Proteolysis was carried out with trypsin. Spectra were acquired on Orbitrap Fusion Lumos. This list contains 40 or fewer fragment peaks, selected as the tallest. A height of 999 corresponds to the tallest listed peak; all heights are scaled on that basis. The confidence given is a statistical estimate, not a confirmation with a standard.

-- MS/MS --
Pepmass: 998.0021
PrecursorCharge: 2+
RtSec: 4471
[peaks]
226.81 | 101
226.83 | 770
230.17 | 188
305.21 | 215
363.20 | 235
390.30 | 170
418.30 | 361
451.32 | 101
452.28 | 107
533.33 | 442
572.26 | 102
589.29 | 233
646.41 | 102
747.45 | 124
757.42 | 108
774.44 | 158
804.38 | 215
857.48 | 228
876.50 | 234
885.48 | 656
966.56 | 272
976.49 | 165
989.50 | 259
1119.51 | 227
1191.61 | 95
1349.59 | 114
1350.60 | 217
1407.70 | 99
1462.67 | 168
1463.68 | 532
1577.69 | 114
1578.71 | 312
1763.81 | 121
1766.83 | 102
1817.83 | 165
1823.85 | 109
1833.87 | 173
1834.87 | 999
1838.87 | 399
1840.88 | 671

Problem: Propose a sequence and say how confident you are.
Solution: [+304.2071]-IDLTEWETNPESTR (prob. 0.99)

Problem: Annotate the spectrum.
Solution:
305.21	cleaved tag
363.20	y3
390.30	a1
418.30	b1
533.33	b2
572.26	y5-NH3
589.29	y5
646.41	b3
747.45	b4
804.38	y7
876.50	b5
989.50	parent-NH3(2+)
1119.51	y9
1191.61	b7
1349.59	y11
1462.67	y12
1577.69	y13

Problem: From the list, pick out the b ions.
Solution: b1, b2, b3, b4, b5 and b7.